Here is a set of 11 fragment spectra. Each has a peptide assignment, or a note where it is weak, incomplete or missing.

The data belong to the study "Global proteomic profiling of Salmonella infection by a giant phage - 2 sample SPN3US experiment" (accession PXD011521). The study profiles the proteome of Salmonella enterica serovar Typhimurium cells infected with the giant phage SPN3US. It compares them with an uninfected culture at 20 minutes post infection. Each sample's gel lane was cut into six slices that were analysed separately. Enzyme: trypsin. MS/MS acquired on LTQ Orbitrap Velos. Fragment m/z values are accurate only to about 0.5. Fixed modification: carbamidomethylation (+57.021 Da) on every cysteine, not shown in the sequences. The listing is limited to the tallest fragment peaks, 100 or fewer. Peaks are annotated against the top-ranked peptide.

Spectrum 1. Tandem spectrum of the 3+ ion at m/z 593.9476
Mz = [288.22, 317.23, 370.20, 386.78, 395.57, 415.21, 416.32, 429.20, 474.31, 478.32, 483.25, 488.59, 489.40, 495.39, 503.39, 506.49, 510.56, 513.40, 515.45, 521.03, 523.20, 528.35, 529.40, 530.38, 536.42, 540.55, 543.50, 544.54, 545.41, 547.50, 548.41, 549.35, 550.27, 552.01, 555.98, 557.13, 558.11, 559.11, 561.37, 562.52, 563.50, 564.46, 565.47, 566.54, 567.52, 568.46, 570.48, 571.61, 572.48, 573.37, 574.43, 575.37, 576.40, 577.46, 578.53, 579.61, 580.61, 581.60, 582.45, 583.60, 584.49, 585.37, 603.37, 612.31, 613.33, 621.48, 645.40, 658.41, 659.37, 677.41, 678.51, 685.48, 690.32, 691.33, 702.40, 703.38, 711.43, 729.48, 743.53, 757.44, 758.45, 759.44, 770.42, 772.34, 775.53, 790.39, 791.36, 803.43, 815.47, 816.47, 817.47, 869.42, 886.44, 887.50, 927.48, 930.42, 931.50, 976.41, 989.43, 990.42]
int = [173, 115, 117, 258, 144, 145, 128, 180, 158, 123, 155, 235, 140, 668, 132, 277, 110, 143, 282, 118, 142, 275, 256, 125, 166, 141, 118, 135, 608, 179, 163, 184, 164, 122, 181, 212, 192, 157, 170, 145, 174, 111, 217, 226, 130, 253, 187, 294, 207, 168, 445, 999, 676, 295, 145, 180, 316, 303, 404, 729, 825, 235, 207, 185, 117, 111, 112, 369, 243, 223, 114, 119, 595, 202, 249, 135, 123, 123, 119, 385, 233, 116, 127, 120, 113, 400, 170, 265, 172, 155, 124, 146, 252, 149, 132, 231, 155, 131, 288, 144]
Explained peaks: 575.37 is y5; 495.39 is y8^2; 545.41 is b9^2; 690.32 is y6; 790.39 is b7; 989.43 is y8; 803.43 is y7; 677.41 is b6; 691.33 is y6 13C; 791.36 is b7 13C; 990.42 is y8 13C; 976.41 is b8; 478.32 is y4; 552.01 is y9^2; 678.51 is b6 13C; 775.53 is y13^2
Best candidate: TQMSQTIWLDPSSER with an M+1 precursor, probability 99%
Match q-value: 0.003 | Order not fixed by the main ion series: T1-Q2, M3-T6, S12-R15

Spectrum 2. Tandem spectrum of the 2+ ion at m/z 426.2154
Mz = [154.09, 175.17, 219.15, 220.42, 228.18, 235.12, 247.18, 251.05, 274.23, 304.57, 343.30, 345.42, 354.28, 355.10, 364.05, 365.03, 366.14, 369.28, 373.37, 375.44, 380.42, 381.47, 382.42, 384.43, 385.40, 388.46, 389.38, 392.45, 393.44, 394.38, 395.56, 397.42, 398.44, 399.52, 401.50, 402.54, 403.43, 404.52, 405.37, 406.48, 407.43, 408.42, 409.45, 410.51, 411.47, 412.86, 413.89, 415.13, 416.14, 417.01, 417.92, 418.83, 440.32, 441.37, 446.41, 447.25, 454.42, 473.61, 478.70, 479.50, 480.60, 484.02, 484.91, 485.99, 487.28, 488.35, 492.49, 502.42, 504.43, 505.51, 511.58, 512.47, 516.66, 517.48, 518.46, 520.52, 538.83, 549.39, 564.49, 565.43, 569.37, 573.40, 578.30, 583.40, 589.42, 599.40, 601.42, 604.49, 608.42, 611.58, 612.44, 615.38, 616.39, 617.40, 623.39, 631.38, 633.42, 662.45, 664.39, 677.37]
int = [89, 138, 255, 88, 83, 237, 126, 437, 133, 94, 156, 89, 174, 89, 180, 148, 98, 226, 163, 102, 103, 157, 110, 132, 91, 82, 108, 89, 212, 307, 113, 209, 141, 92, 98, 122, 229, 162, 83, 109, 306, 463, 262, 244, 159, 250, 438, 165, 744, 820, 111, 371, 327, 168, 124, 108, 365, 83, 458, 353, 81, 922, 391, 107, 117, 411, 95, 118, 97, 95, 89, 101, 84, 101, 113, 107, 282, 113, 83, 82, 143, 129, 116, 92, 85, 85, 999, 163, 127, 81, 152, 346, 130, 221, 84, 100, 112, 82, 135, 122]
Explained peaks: 601.42 is y5; 417.01 is prec-18^2; 251.05 is b2; 488.35 is y4; 364.05 is b3; 373.37 is y3; 175.17 is y1; 274.23 is y2; 677.37 is b6; 578.30 is b5
Best candidate: SM[Dioxidation]LDVVR, probability 70%; else YADEVVR, probability 20%
Another sequence also explains some of the peaks.

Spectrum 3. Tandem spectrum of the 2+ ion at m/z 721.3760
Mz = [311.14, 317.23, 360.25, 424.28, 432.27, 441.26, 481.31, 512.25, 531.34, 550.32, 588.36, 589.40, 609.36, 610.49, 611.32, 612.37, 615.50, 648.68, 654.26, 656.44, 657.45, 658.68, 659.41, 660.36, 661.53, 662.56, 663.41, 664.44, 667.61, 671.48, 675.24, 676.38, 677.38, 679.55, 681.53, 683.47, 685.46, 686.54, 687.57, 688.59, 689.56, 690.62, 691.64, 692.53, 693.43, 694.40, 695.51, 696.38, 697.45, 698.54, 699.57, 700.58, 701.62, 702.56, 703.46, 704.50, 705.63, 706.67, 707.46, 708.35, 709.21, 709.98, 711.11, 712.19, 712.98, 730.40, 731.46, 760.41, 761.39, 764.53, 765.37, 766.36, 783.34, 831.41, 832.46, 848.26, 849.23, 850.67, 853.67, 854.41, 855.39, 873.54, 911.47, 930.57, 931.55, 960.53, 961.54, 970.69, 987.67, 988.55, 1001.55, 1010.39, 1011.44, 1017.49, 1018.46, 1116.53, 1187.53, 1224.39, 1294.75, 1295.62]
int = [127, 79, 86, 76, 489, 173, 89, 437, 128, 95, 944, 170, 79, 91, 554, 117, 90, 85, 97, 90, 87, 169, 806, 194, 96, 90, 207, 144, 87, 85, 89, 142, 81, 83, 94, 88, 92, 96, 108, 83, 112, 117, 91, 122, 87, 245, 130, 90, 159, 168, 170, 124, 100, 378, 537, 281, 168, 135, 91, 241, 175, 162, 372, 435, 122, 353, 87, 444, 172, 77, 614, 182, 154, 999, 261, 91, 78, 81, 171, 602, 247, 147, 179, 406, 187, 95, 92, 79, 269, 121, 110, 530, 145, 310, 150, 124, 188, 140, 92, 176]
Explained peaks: 831.41 is y9; 588.36 is y6; 659.41 is y7; 765.37 is b8-18; 854.41 is b9; 611.32 is b6; 1010.39 is b11; 432.27 is y4; 512.25 is b5; 712.19 is prec-18^2; 930.57 is y10; 730.40 is y8; 832.46 is y9 13C; 855.39 is b9 13C; 694.40 is b7-18; 660.36 is y7 13C; 1187.53 is y13; 931.55 is y10 13C; 766.36 is b8-18 13C; 911.47 is b10; 1295.62 is b14; 441.26 is b4; 589.40 is y6 13C; 783.34 is b8; 1011.44 is b11 13C; 695.51 is b7-18 13C; 531.34 is y5; 1116.53 is y12; 612.37 is b6 13C; 1001.55 is y11; 731.46 is y8 13C; 317.23 is y3; 424.28 is b4-17
Best candidate: [Delta:H(2)C(2)]-DIADAVTAAGVDVAK, probability 85%; else anything else, probability 15%
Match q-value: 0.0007 | Order not fixed by the main ion series: D1-I2, V13-A14

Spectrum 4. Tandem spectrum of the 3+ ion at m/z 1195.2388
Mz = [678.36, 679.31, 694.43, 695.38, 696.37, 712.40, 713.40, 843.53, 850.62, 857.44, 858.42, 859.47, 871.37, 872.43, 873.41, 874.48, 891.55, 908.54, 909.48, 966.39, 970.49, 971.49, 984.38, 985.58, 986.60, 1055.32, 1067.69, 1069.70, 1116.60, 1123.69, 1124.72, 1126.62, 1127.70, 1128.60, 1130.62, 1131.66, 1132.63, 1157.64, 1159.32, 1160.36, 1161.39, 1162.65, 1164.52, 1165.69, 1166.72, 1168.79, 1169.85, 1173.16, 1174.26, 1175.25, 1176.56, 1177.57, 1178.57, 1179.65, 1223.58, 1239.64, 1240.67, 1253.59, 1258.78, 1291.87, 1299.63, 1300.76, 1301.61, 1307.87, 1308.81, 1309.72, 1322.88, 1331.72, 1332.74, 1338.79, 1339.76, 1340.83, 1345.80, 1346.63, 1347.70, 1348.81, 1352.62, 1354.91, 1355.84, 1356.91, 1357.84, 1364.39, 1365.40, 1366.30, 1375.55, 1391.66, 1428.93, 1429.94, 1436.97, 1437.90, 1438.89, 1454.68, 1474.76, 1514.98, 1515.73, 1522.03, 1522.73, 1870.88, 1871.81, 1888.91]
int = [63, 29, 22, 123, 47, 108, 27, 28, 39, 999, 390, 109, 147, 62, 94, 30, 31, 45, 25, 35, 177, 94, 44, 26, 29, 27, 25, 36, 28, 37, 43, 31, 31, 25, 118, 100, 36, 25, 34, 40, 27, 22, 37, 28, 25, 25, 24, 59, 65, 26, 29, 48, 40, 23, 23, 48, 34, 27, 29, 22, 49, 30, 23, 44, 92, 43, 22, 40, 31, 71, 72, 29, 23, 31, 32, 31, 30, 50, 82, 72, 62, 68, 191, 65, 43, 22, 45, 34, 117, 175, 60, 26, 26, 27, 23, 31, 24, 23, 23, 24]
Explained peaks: no assignments
Best candidate: no peptide assigned

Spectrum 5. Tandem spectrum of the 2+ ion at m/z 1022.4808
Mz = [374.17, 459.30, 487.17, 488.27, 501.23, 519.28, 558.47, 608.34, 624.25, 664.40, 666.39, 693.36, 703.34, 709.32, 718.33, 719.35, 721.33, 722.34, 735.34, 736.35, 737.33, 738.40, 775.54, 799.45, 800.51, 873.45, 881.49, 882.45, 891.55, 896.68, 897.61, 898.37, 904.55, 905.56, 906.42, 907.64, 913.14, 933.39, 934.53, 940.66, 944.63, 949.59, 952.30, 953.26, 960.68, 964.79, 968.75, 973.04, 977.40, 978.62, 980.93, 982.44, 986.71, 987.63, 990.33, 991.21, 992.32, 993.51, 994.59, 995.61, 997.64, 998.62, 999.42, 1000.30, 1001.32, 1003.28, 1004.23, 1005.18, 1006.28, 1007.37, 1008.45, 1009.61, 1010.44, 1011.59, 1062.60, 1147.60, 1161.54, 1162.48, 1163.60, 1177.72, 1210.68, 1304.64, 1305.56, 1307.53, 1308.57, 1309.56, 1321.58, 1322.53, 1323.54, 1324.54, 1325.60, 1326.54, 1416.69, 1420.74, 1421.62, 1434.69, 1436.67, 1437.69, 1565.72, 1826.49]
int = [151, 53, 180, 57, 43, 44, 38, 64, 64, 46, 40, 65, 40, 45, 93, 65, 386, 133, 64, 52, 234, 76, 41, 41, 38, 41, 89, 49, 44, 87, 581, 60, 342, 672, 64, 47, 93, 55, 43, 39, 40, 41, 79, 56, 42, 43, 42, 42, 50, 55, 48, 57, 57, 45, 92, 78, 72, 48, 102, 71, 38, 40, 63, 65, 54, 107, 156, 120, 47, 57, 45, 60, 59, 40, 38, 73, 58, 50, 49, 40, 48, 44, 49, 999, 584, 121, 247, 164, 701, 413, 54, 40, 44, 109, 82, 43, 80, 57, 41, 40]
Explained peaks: 1323.54 is y11; 905.56 is y15^2; 1324.54 is y11 13C; 721.33 is b6; 722.34 is b6 13C; 994.59 is y8; 718.33 is y6; 881.49 is y7; 896.68 is y15-18^2; 1436.67 is y12; 995.61 is y8 13C; 693.36 is a6; 608.34 is b5; 1437.69 is y12 13C; 977.40 is y8-17; 882.45 is y7 13C; 1305.56 is y11-18; 1210.68 is y10; 519.28 is y4; 501.23 is y4-18; 1565.72 is y13; 703.34 is b6-18
Best candidate: YAPFEIP[Oxidation]SEIYAQWDAK, probability 70%; else anything else, probability 30%

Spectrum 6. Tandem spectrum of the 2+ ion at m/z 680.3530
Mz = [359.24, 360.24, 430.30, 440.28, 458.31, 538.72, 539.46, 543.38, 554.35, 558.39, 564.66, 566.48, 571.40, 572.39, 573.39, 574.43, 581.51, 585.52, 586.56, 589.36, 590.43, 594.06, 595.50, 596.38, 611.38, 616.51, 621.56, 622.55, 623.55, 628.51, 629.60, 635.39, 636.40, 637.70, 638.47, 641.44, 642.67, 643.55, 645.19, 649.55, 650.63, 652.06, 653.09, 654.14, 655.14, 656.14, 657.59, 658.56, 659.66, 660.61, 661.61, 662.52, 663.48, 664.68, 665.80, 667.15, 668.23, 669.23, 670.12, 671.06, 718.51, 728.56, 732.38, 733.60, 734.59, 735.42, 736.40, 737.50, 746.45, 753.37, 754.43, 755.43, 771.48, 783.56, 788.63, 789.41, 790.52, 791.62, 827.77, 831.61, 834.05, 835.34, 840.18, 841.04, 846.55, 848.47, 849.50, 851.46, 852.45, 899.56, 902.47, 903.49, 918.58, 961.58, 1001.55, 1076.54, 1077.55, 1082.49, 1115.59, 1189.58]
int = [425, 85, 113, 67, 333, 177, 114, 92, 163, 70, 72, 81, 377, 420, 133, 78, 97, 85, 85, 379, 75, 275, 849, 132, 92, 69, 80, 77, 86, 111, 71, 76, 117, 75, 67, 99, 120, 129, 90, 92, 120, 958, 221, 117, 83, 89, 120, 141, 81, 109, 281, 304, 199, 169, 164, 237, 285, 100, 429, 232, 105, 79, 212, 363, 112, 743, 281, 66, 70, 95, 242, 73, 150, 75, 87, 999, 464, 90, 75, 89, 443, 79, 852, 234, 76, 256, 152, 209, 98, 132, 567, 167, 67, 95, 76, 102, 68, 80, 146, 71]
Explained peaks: 789.41 is y7; 902.47 is y8; 790.52 is y7 13C; 359.24 is b3; 589.36 is y5; 571.40 is b5; 458.31 is b4; 754.43 is b7-17; 732.38 is y6; 851.46 is b8-17; 903.49 is y8 13C; 554.35 is b5-17; 771.48 is b7; 1115.59 is y10; 430.30 is a4; 852.45 is b8-17 13C; 753.37 is b7-18; 543.38 is a5; 611.38 is b6-17; 360.24 is b3 13C; 1001.55 is y9; 590.43 is y5 13C; 755.43 is b7-17 13C; 558.39 is y10^2; 440.28 is b4-18
Best candidate: IMNVLGE[Methyl]PVDMK, probability 90%
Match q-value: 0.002 | Order not fixed by the main ion series: I1-M2, P8-K12

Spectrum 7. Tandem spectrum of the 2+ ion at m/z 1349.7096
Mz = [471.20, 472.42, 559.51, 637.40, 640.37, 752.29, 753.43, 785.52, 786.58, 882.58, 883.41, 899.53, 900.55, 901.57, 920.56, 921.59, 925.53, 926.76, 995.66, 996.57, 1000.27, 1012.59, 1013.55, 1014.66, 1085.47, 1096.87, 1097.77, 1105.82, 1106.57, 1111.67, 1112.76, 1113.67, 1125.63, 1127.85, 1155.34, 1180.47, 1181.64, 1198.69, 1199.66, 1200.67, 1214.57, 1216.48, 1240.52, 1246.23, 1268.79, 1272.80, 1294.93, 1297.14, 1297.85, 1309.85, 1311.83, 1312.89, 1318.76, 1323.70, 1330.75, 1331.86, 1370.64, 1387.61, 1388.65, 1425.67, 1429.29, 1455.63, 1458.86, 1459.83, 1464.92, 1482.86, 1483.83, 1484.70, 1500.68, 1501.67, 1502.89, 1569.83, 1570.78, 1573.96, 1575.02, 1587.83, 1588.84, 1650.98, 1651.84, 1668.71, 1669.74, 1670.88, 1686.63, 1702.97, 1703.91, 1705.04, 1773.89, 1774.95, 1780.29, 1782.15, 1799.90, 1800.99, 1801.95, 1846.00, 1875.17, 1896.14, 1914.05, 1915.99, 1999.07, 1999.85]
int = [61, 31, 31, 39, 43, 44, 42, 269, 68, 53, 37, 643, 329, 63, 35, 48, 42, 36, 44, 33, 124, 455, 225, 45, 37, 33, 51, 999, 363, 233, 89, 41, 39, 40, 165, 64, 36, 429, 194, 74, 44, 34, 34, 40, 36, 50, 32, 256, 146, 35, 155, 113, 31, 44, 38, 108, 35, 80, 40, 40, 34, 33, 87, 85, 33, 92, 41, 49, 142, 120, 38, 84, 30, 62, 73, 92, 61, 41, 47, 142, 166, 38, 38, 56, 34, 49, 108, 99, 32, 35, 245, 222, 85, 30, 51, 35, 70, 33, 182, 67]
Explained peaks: 1105.82 is y21^2; 899.53 is y8; 1012.59 is y9; 1198.69 is y11; 900.55 is y8 13C; 785.52 is y7; 1799.90 is b17; 1111.67 is y10; 1013.55 is y9 13C; 1800.99 is b17 13C; 1199.66 is y11 13C; 1999.07 is y19; 1669.74 is b16-17; 1155.34 is y22^2; 1311.83 is y12; 1500.68 is b14; 1000.27 is y19^2; 1501.67 is b14 13C; 1312.89 is y12 13C; 1773.89 is y16; 1774.95 is y16 13C; 1482.86 is b14-18; 1587.83 is b15; 1112.76 is y10 13C; 1458.86 is y13; 1459.83 is y13 13C; 1569.83 is b15-18; 1387.61 is b13; 1575.02 is y14 13C; 1914.05 is b18; 786.58 is y7 13C; 1573.96 is y14; 471.20 is b4-18; 1588.84 is b15 13C; 1702.97 is y15; 882.58 is y8-17; 995.66 is y9-17; 925.53 is b9; 1388.65 is b13 13C; 1125.63 is b11; 1670.88 is b16-17 13C; 883.41 is y8-17 13C; 1370.64 is b13-17; 1240.52 is b12; 1703.91 is y15 13C; 559.51 is y5
Best candidate: [Acetyl]-LFSVPNPGAAEDFLSVINPESLVIK, probability 80%; else anything else, probability 20%

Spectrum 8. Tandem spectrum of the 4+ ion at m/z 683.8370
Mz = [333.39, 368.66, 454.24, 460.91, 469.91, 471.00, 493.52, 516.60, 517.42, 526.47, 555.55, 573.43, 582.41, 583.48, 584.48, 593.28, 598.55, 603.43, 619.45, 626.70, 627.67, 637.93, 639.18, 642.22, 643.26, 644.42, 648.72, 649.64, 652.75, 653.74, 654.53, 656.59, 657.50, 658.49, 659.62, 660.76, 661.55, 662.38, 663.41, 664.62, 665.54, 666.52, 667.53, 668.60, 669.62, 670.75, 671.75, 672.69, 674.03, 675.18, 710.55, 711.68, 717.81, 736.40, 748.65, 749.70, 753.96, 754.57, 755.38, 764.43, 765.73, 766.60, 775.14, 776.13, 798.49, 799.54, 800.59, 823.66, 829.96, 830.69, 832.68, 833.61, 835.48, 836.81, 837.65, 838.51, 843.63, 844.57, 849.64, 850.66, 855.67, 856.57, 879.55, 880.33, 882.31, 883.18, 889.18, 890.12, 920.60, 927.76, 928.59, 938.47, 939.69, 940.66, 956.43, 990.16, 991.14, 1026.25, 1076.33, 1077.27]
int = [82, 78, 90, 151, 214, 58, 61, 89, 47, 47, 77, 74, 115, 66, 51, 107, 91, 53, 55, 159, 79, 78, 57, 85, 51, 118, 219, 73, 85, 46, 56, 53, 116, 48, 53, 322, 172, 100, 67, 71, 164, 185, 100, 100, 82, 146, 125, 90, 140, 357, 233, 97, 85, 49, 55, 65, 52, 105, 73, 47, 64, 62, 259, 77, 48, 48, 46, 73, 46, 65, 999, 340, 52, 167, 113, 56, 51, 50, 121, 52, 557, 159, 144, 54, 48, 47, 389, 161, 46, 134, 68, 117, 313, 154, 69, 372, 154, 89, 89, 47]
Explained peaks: 832.68 is y14^2; 855.67 is y23^3; 889.18 is y15^2; 990.16 is y17^2; 660.76 is y17^3 or y11^2; 939.69 is y16^2; 775.14 is y13^2; 710.55 is y12^2; 644.42 is y6; 938.47 is b10-18; 657.50 is b13^2; 582.41 is b6; 593.28 is y15^3 or b12^2; 454.24 is b5; 1076.33 is y19^2; 573.43 is y5; 956.43 is b10
Best candidate: PAGPMQTATTLDEVCEHHLATLLAR, probability 99%
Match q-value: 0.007 | Order not fixed by the main ion series: P1-A2, G3-M5, T7-A8, V14-L19, T21-R25

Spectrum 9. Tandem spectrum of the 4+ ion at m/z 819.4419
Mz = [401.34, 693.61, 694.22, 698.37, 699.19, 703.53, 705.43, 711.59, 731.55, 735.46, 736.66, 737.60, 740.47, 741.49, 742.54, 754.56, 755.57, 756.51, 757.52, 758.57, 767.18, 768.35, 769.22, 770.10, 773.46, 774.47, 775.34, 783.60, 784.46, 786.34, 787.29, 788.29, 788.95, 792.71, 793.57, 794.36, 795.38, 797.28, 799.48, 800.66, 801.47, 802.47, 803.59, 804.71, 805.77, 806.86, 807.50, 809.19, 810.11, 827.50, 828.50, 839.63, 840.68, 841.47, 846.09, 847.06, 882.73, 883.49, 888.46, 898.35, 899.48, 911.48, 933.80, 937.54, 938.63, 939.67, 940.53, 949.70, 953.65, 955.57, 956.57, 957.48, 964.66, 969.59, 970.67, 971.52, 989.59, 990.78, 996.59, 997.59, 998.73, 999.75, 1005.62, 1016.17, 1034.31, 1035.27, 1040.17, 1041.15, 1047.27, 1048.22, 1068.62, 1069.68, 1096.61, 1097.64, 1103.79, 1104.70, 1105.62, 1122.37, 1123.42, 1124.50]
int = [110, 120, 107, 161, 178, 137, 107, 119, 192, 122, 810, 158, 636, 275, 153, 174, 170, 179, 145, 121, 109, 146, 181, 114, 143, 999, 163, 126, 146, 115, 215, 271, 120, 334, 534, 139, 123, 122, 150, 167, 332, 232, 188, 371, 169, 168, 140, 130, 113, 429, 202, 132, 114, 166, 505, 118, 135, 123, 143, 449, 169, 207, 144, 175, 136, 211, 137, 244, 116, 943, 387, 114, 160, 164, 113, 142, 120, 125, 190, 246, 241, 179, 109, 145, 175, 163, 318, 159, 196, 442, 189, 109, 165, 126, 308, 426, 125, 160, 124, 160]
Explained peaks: 955.57 is y9; 740.47 is y6; 898.35 is y8; 827.50 is y7; 956.57 is y9 13C; 741.49 is y6 13C; 828.50 is y7 13C; 1068.62 is y10; 899.48 is y8 13C; 969.59 is b18^2 or b9-18; 401.34 is y3; 1069.68 is y10 13C
Best candidate: LIAQN[Deamidated]PVSYNFHVPLADGGVLLGASPELLLR, probability 40%; else LIAQ[Deamidated]NPVSYNFHVPLADGGVLLGASPELLLR, probability 30%; else LIAQNPVSYN[Deamidated]FHVPLADGGVLLGASPELLLR, probability 10%; else LIAQNPVSYNFHVPLADGGVLLGASPELLLR with an M+1 precursor, probability 5%; else anything else, probability 15%

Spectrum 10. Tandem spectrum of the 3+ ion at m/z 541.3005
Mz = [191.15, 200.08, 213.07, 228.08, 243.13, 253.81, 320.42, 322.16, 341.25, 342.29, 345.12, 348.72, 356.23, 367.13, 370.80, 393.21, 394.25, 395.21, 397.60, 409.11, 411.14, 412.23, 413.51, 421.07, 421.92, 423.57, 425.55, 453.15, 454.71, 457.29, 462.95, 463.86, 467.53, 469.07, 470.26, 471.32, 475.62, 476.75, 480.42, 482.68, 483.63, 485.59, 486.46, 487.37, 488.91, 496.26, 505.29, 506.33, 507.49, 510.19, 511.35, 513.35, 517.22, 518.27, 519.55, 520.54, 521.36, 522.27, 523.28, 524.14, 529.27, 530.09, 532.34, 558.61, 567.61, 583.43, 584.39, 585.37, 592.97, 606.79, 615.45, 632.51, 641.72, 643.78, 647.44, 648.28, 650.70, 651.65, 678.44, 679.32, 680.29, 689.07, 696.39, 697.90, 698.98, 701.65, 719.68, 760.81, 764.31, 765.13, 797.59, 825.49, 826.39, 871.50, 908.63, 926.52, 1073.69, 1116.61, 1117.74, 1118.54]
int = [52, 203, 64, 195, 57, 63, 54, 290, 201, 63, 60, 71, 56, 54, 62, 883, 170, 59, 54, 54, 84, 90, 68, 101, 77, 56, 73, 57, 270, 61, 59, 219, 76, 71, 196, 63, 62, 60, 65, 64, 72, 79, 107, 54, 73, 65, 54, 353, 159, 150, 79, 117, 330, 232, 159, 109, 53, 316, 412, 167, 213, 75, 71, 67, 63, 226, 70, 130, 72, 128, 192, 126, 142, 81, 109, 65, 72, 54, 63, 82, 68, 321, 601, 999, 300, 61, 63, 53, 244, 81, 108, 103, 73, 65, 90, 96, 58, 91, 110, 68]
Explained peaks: 697.90 is y11^2; 393.21 is y3; 696.39 is y5; 506.33 is y4; 689.07 is y11-18^2; 322.16 is y2; 454.71 is b8-18^2 or y7-18^2; 583.43 is b5; 463.86 is y7^2 or b8^2; 200.08 is a2; 341.25 is b3; 470.26 is b4; 228.08 is b2; 615.45 is b10^2; 394.25 is y3 13C; 507.49 is y4 13C; 641.72 is y10^2 or b11-18^2; 632.51 is y10-18^2; 797.59 is b7; 825.49 is y6; 926.52 is y7 or b8; 1116.61 is b9; 679.32 is y5-17; 584.39 is b5 13C; 471.32 is b4 13C
Best candidate: NLLEILTEW[Trp->Kynurenin]LAFR, probability 90%
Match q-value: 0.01 | Order not fixed by the main ion series: N1-L2, L6-T7, F12-R13

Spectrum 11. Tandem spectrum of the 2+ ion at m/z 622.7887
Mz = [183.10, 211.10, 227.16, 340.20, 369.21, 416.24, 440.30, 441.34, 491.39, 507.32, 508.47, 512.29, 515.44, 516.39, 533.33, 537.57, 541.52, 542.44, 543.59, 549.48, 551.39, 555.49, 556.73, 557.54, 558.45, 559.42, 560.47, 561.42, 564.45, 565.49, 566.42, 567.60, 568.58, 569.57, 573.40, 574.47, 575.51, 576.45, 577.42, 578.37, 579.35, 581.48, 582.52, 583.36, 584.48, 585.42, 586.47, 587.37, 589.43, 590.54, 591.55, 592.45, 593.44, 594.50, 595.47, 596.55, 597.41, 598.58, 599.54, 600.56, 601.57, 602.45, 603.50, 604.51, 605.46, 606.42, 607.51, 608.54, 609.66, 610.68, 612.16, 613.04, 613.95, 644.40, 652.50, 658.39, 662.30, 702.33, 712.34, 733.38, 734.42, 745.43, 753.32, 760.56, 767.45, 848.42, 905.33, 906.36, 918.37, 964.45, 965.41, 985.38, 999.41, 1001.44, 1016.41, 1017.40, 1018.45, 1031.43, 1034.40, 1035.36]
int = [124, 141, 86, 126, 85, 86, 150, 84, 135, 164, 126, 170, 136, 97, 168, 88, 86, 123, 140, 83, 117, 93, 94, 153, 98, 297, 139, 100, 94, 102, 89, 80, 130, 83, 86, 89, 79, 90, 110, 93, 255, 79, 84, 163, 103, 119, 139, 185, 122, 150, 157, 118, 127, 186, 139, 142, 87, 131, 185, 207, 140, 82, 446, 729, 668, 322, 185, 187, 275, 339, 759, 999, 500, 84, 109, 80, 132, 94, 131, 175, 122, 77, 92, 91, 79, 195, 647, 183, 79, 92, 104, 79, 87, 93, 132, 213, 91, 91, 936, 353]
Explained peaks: 1034.40 is y9; 905.33 is y8; 1035.36 is y9 13C; 1017.40 is y9-17; 848.42 is y7; 906.36 is y8 13C; 733.38 is y6; 512.29 is b5; 533.33 is y4; 583.36 is b6; 211.10 is b2; 1016.41 is y9-18; 662.30 is y5; 712.34 is b7; 340.20 is b3; 183.10 is a2; 1018.45 is y9-17 13C; 574.47 is y10^2; 369.21 is a4
Best candidate: [Delta:H(2)C(2)]-ALEGDAEWEAK, probability 70%; else anything else, probability 30%